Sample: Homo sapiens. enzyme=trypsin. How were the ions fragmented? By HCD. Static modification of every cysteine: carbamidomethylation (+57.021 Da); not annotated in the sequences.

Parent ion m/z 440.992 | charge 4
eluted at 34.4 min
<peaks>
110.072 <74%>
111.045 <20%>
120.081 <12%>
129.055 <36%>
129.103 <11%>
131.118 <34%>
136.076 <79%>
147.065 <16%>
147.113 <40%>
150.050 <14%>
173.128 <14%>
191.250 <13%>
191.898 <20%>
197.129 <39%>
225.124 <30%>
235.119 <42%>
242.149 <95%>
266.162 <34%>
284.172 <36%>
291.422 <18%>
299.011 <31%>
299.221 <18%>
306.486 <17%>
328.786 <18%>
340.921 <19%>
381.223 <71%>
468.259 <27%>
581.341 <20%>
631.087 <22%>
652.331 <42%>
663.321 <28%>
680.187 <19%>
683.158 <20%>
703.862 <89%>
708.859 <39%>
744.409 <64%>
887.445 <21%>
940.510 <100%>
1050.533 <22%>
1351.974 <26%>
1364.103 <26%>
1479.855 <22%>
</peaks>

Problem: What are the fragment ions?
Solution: imm. H (110.072) | y1-H2O (129.103) | imm. Y (136.076) | y1 (147.113) | PV internal (197.129) | b2-NH3 (225.124) | HP internal (235.119) | b2 (242.149) | y2-H2O (266.162) | y2 (284.172) | y3 (381.223) | y4 (468.259) | y5 (581.341) | y12 2+ (703.862) | y6 (744.409) | y8 (940.510)

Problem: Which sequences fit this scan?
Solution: IQLSQNHPVYISPHK
Posterior probability: 99%

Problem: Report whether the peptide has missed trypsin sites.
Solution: Missed cleavages: none.